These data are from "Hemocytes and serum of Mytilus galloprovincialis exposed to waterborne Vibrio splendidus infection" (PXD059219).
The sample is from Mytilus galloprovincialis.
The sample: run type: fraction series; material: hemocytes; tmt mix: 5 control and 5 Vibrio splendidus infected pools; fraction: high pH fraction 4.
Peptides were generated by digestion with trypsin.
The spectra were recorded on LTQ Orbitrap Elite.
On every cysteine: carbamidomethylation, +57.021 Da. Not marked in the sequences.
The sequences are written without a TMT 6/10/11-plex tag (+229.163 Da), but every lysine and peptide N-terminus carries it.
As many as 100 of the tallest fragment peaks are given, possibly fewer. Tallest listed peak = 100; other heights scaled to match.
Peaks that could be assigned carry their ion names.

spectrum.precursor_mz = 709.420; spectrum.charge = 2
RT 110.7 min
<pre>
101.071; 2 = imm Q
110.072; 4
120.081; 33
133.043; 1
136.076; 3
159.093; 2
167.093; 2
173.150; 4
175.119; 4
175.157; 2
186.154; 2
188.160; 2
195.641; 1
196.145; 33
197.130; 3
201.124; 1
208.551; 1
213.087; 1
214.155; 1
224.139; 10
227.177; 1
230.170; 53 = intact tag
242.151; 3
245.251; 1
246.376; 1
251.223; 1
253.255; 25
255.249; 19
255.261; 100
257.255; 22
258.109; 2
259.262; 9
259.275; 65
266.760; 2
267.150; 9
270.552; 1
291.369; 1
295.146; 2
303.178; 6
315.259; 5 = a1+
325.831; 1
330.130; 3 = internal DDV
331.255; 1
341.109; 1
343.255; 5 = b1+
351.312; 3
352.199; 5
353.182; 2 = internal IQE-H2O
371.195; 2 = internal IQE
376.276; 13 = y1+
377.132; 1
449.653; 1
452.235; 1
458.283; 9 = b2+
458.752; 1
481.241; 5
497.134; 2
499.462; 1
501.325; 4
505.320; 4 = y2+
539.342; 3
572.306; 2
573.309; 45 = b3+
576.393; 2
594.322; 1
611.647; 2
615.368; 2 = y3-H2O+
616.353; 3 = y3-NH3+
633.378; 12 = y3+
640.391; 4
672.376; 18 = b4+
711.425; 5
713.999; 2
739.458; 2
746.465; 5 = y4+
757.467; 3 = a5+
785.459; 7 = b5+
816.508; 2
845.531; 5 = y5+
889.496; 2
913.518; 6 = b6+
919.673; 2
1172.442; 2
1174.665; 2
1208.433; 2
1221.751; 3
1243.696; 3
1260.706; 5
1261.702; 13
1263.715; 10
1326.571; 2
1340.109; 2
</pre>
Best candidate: IDDVIQEK
Match confidence: 0.99
Molecular formula: C57[13C]8H110N12[15N]2O20 | Calculated monoisotopic mass: 1416.8230 Da | Explained intensity: 29% | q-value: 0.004 | Protein match: Putative C1q domain containing protein MgC1q19 (MgC1q19, F0V456) | Protein positions: 22-29 | Organism: Mytilus galloprovincialis | Observed mass: 1416.825 Da | Order not shown by the fragments: none